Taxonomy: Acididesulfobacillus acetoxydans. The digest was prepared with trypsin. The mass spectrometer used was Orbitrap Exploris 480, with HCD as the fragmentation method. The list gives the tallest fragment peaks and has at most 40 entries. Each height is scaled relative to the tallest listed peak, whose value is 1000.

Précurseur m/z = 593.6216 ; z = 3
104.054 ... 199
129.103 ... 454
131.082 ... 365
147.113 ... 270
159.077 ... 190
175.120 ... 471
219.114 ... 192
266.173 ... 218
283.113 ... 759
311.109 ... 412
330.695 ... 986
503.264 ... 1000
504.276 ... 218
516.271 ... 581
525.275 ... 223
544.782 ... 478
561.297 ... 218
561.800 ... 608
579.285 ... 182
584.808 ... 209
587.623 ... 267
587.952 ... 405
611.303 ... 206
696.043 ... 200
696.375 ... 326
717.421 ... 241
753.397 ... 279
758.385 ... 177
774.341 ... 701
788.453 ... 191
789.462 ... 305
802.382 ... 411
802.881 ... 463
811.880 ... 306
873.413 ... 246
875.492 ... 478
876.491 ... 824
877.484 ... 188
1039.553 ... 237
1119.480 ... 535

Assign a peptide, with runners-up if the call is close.
- SANERTDVMDEVTRR	0.99

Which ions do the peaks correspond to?
104.054 = imm. M, 131.082 = a2, 159.077 = b2, 175.120 = y1, 266.173 = y4 2+, 330.695 = y5 2+, 503.264 = y8 2+, 587.623 = prec-H2O 3+, 587.952 = prec-NH3 3+, 611.303 = y10 2+, 758.385 = y6-NH3, 774.341 = b7, 802.382 = y13-NH3 2+, 802.881 = b14 2+, 873.413 = b8, 1119.480 = b10

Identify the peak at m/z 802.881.
The signal at m/z 802.881 corresponds to b14 2+, namely the first 14 residues (SANERTDVMDEVTR), charge 2+.

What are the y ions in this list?
y1, y4, y5, y8 and y10.

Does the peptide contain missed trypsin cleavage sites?
Count: 2. Location: after R5 and R14.